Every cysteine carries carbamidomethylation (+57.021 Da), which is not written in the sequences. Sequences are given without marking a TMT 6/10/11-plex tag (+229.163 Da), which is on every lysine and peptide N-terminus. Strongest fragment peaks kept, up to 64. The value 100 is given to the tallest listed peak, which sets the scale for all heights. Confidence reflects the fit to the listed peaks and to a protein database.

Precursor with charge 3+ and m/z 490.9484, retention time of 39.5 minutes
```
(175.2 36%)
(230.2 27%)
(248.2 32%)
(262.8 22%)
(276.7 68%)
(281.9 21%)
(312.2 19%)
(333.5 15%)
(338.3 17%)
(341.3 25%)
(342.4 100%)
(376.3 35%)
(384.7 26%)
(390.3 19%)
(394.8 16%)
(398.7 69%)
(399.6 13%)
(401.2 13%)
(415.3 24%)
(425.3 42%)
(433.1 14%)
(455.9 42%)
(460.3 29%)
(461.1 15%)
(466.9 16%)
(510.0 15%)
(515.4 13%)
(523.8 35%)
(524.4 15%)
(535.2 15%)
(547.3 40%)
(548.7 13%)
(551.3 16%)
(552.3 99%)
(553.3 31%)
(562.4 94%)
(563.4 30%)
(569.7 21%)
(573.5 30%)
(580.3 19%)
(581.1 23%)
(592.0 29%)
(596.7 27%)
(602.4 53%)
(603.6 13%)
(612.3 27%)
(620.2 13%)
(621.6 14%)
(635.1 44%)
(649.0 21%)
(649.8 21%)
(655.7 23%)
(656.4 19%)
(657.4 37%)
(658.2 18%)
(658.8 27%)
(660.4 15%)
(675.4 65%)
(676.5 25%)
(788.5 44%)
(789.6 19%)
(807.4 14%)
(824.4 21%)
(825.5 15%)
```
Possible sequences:
#1 ANHMILHLHR	99%
Formula: C62[13C]4H108N21[15N]O14S; Monoisotopic mass: 1469.8241 Da; Residues the ladder does not order: A1-N2
Annotation:
* 175.2 = y1+
* 312.2 = y2+
* 425.3 = y3+
* 562.4 = y4+
* 281.9 = y4++
* 675.4 = y5+
* 338.3 = y5++
* 788.5 = y6+
* 394.8 = y6++
* 460.3 = y7++
* 415.3 = b2+
* 552.3 = b3+
* 276.7 = b3++
* 342.4 = b4++
* 398.7 = b5++
* 523.8 = b7++
* 580.3 = b8++
* 649.0 = b9++
* 553.3 = b3+ isotope
* 563.4 = y4+ isotope
* 676.5 = y5+ isotope
* 789.6 = y6+ isotope

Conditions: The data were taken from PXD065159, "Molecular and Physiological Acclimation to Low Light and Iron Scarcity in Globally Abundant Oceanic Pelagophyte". This one is from Pelagomonas calceolata. Sample details: strain: CCMP1756; material: cells; medium: Aquil synthetic seawater; mixed conditions: iron replete, deplete and resupply at high and low light, day and night, plus pooled reference; fraction: 10. Digestion enzyme: trypsin. Acquisition: CID on LTQ Orbitrap Velos. Fragments were measured at unit resolution, so match them within 0.5 m/z.